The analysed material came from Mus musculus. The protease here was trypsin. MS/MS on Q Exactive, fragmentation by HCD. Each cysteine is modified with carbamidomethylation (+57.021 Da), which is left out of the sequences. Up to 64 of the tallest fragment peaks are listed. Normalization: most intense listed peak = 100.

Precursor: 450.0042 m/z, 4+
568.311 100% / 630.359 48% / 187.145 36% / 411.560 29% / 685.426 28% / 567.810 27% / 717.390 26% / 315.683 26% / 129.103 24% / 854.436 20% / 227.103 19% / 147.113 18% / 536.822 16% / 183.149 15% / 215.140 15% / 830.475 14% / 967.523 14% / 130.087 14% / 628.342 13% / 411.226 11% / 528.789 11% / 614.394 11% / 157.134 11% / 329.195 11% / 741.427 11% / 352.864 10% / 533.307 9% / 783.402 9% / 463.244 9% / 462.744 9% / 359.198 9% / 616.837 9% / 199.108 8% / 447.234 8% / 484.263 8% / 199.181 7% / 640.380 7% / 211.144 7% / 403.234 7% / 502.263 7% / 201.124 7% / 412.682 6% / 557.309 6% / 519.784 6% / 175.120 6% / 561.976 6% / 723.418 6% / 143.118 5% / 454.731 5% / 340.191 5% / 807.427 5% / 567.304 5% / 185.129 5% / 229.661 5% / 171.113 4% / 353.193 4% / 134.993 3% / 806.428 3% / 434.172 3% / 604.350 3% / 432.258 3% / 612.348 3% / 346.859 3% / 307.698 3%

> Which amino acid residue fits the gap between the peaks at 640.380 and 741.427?
The spacing comes out at 101.047. That corresponds to threonine (T), residue mass 101.048.

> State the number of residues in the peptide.
A total of 16 residues.

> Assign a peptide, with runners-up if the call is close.
1. LAERLGTPELSPTERK 0.99

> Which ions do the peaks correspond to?
129.103 y1-18, 130.087 y1-17, 147.113 y1, 157.134 a2, 185.129 b2, 315.683 y5(2+), 352.864 y9(3+), 359.198 y6(2+), 432.258 y3, 484.263 b9(2+), 519.784 y9-18(2+), 528.789 y9(2+), 533.307 y4, 561.976 y15(3+), 612.348 y5-18, 630.359 y5, 640.380 b6, 717.390 y6, 723.418 b7-18, 741.427 b7, 830.475 y7, 967.523 b9

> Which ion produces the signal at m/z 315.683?
Peak m/z 315.683 -> y5(2+): the last 5 residues (PTERK), charge 2+.

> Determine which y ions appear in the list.
y1, y3, y4, y5, y6, y7, y9 and y15.